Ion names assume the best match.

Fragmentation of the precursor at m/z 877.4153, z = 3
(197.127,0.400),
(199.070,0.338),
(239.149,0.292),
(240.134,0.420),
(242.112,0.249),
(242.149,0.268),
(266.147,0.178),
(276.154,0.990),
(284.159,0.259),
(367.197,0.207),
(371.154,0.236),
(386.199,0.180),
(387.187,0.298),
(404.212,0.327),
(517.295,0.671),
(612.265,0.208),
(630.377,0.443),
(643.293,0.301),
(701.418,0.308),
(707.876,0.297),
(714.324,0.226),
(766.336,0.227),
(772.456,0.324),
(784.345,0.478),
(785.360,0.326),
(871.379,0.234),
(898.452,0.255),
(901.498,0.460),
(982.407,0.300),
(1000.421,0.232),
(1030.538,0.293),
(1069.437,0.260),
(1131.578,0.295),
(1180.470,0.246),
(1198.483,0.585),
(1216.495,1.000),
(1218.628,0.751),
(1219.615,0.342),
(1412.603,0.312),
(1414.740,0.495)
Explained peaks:
* 1216.495 = b13
* 276.154 = y2
* 1218.628 = y11
* 517.295 = y4
* 1198.483 = b13-H2O
* 1414.740 = y13
* 784.345 = b9
* 901.498 = y8
* 630.377 = y5
* 197.127 = int. PV
* 404.212 = y3
* 772.456 = y7
* 1412.603 = b15
* 701.418 = y6
* 643.293 = int. PVSTEE
* 982.407 = b11-H2O
* 387.187 = y3-NH3
* 707.876 = y13 2+
* 1131.578 = y10
* 1030.538 = y9
* 242.149 = int. LQ
* 1069.437 = b12-H2O
* 284.159 = int. PVS
* 242.112 = b3
* 371.154 = int. PASD
* 871.379 = b10
* 1000.421 = b11
* 766.336 = b9-H2O
* 612.265 = b7
* 386.199 = y3-H2O
* 266.147 = int. PVS-H2O
Suggested sequence: GPSPASDTASESEPVSTEEAALLQKE - 98%
Modified residues: none | Share of listed intensity explained: 82% | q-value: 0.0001 | Source protein: Serine/threonine-protein kinase ROP17 (rop17, Q2PAY3) | Location: 583-608 | Taxon: Toxoplasma gondii | Observed mass: 2629.224 Da | Residues the ladder does not order: G1-S3, P4-D7, T8-A9, S12-E13, P14-V15, K25-E26

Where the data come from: Biological source: Toxoplasma gondii GT1. The protease used was trypsin. Run on Q Exactive Plus.